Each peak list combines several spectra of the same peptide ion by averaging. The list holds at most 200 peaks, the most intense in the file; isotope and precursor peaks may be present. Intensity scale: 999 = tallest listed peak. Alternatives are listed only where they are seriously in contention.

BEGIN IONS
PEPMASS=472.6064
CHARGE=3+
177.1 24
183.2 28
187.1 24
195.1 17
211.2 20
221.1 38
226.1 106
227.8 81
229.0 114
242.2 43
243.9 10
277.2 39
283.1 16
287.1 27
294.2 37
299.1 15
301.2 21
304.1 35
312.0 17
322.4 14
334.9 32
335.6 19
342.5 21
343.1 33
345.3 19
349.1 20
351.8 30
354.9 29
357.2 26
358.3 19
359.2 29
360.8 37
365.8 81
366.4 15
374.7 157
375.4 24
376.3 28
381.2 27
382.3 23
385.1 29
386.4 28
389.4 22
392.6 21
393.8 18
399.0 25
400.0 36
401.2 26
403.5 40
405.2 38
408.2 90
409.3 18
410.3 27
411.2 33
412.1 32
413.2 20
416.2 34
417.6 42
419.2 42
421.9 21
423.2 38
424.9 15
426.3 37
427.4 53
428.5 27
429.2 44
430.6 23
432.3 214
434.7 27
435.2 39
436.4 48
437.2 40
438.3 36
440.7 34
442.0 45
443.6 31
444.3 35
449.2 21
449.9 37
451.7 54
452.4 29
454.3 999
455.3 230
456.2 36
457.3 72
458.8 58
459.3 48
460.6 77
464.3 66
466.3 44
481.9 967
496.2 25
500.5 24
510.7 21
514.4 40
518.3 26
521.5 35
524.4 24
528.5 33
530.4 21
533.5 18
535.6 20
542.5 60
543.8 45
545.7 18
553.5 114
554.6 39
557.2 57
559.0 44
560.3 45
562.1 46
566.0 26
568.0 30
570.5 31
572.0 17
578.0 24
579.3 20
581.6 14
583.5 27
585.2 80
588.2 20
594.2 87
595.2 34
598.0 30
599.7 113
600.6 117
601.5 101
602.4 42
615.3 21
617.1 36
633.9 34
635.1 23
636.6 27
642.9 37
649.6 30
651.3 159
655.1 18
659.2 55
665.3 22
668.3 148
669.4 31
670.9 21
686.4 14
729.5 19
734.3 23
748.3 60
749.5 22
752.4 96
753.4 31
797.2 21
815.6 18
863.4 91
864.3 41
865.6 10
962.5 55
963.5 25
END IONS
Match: FRPLSFDVPKPL (99%)
Formula: C69H106N16O16
Theoretical neutral mass: 1414.7973 Da
Cleavages seen: 7 of 11
Protein: Probable mannose-1-phosphate guanyltransferase (SPBC13G1.02, O60064)
Organism: Schizosaccharomyces pombe
Order not shown by the fragments: F1-R2, P3-S5, P11-L12
Peak annotations: y4++ (227.8) | y2 (229.0) | b2 (304.1) | y3 (357.2) | b6-H2O++ (365.8) | b6++ (374.7) | y7++ (408.2) | b7++ (432.3) | y4 (454.3) | y4 M+1 (455.3) | b8++ (481.9) | y5 (553.5) | y5 M+1 (554.6) | b10-H2O++ (585.2) | b10++ (594.2) | y6-NH3 (651.3) | y6 (668.3) | y6 M+1 (669.4) | b6 (748.3) | b7 (863.4) | b7 M+1 (864.3) | b8 (962.5) | b8 M+1 (963.5)

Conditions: The sample under study is from Schizosaccharomyces pombe. Which fragmentation method? CID. Expect fragment mass errors of up to 0.5 m/z.